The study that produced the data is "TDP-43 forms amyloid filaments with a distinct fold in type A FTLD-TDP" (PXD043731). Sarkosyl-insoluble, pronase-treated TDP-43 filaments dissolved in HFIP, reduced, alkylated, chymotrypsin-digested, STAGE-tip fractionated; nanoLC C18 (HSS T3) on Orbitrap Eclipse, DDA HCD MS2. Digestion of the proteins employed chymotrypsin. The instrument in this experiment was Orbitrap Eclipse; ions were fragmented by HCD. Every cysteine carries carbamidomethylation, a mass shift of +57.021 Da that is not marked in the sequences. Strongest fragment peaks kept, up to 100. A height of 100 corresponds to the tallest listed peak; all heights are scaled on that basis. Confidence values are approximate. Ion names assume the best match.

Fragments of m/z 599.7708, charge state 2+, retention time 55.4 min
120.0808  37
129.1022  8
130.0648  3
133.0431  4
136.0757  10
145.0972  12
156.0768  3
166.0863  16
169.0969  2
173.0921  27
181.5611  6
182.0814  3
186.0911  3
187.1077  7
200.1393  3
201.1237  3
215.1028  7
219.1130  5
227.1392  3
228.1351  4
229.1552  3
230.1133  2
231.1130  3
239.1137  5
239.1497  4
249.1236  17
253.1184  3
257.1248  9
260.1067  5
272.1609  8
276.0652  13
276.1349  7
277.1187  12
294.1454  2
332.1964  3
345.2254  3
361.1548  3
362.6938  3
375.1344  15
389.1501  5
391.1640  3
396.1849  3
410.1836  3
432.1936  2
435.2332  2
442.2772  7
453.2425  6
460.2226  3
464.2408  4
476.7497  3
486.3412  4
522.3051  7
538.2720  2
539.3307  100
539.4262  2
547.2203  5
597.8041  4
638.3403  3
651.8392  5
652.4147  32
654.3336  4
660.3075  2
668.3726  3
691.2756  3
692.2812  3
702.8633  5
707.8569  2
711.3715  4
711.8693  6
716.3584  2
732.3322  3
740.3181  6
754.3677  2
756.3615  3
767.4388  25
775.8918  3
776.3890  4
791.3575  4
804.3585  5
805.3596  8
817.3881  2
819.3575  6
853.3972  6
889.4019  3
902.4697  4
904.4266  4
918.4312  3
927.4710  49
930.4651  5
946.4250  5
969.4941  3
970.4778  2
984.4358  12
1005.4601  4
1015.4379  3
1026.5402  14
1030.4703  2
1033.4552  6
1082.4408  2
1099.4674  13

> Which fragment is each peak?
| m/z | ion |
|---|---|
| 166.0863 | y1 +F |
| 253.1184 | y2 +S |
| 740.3181 | y6 |
| 853.3972 | y7 +L |
| 984.4358 | y8 +M |
| 1099.4674 | y9 +D |
| 215.1028 | b2 +VD |
| 889.4019 | b7 |
| 946.4250 | b8 +G |
| 1033.4552 | b9 +S |
| 1082.4408 | y9-NH3 |
| 1015.4379 | b9-H2O |
| 187.1077 | a2 |
| 918.4312 | a8 |
| 1005.4601 | a9 |
| 120.0808 | F immonium |
| 133.0431 | C(cam) immonium |

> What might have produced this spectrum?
{"VDMLRNCGSF": 0.99}

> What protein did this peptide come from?
ATP-citrate synthase (ACLY, P53396), residues 1034 to 1043.

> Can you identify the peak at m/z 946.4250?
m/z 946.4250: b8, the first 8 residues (VDMLRNCG), charge 1+.

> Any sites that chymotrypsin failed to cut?
1 found, after L4.